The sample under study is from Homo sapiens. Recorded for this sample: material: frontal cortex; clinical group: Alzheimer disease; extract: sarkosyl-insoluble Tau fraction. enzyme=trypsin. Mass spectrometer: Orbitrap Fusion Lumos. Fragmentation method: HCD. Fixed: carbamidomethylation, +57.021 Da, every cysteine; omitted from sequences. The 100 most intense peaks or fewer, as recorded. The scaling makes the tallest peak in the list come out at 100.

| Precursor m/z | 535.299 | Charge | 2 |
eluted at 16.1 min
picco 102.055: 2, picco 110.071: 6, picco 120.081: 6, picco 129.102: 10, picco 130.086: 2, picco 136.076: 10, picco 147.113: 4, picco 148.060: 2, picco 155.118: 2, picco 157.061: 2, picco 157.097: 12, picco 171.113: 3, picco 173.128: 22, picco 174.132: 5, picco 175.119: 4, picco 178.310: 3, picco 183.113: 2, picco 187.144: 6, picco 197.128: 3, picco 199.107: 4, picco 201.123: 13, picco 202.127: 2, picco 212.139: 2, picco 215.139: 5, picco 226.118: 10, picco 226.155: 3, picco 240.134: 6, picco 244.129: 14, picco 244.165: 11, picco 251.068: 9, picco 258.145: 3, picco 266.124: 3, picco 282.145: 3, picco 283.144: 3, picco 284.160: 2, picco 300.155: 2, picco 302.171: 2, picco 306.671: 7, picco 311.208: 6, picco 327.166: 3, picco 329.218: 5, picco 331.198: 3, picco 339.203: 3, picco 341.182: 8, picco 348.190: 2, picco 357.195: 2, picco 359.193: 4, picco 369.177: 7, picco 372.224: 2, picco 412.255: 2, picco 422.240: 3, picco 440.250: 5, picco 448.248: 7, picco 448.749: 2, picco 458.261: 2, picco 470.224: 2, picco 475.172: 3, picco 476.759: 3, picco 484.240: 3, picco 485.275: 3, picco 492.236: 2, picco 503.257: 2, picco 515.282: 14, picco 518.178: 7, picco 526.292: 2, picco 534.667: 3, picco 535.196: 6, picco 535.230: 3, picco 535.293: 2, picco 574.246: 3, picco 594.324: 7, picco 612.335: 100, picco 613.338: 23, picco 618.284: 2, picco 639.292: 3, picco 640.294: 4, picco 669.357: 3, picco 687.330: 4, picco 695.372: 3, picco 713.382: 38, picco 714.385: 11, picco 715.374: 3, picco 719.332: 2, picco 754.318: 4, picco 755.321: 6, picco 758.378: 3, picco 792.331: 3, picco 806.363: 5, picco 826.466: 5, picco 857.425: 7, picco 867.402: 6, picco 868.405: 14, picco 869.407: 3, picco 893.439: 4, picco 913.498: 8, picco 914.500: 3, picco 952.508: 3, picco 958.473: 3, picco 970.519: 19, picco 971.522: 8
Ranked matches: {"VGSLTPPSSPK": "high, 99%"}
Modified residues: none
Backbone bonds with an ion: 9 of 10
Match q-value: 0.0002
Source protein: AP2-associated protein kinase 1 (AAK1, Q2M2I8)
Species: Homo sapiens
Observed mass: 1068.583 Da
Residues the ladder does not order: P7-S8
Peak annotations:
147.113 → y(1) +K
244.165 → y(2) +P
331.198 → y(3) +S
515.282 → y(5) +PS
258.145 → y(5)²⁺
612.335 → y(6) +P
306.671 → y(6)²⁺
713.382 → y(7) +T
357.195 → y(7)²⁺
826.466 → y(8) +L
913.498 → y(9) +S
970.519 → y(10) +G
157.097 → b(2) +VG
244.129 → b(3) +S
458.261 → b(5) +LT
130.086 → y(1)-NH3
226.155 → y(2)-H2O
594.324 → y(6)-H2O
695.372 → y(7)-H2O
348.190 → y(7)-H2O²⁺
448.248 → y(9)-H2O²⁺
952.508 → y(10)-H2O
476.759 → y(10)-H2O²⁺
226.118 → b(3)-H2O
339.203 → b(4)-H2O
440.250 → b(5)-H2O
129.102 → a(2)
526.292 → precursor-H2O²⁺
171.113 → TP-CO internal
173.128 → SL-CO internal
183.113 → SL-H2O internal
187.144 → LT-CO internal
197.128 → LT-H2O internal
199.107 → TP internal
201.123 → SL internal
215.139 → LT internal
282.145 → PPS internal
284.160 → SLT-H2O internal
302.171 → SLT internal
359.193 → GSLT internal
369.177 → PPSS internal
174.132 → SL-CO internal iso1
202.127 → SL internal iso1
448.749 → y(9)-H2O²⁺ iso1
613.338 → y(6) iso1
714.385 → y(7) iso1
914.500 → y(9) iso1
971.522 → y(10) iso1